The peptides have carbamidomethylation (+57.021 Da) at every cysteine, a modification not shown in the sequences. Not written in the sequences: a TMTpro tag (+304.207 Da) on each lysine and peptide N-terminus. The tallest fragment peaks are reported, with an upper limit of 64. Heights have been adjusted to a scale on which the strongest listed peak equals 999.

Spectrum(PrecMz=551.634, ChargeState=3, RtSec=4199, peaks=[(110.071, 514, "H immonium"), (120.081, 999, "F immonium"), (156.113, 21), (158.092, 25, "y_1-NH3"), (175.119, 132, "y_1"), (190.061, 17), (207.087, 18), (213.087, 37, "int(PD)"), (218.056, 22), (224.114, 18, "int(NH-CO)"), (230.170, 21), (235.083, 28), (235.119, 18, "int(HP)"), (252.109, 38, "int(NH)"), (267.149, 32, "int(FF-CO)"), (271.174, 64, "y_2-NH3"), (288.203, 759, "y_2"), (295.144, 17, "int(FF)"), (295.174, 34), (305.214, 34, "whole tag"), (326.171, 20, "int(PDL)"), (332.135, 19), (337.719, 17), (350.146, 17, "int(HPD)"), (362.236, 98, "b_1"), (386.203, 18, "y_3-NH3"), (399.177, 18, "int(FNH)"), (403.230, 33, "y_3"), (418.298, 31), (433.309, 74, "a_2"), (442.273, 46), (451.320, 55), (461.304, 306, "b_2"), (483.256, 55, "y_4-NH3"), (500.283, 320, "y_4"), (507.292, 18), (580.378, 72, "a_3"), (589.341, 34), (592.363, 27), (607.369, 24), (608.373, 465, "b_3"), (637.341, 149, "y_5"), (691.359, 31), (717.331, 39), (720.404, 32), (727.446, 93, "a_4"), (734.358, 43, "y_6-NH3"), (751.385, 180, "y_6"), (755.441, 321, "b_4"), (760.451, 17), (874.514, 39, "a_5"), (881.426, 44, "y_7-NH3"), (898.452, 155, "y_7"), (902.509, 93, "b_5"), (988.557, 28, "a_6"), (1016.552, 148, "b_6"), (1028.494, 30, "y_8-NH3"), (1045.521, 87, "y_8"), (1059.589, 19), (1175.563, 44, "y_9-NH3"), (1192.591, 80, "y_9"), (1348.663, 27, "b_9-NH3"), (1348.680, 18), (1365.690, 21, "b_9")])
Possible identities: {"GVFFFNHPDLR": 0.99}
PTMs: only the fixed ones
Chemical formula: C73[13C]7H114N18[15N]2O18
Theoretical neutral mass: 1651.8796 Da
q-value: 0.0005
Precursor neutral mass: 1651.880 Da
Stretches of unproven order: none

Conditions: Sample species: Rattus norvegicus. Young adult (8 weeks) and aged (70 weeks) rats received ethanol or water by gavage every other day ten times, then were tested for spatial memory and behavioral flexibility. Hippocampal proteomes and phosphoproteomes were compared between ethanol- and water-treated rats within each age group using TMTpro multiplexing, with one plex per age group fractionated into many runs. The sample: material: hippocampus; time: aged (70 weeks old at start); tmt mix: ethanol gavage and water gavage rats; fraction: 5. Protease used: trypsin. Run on Q Exactive HF.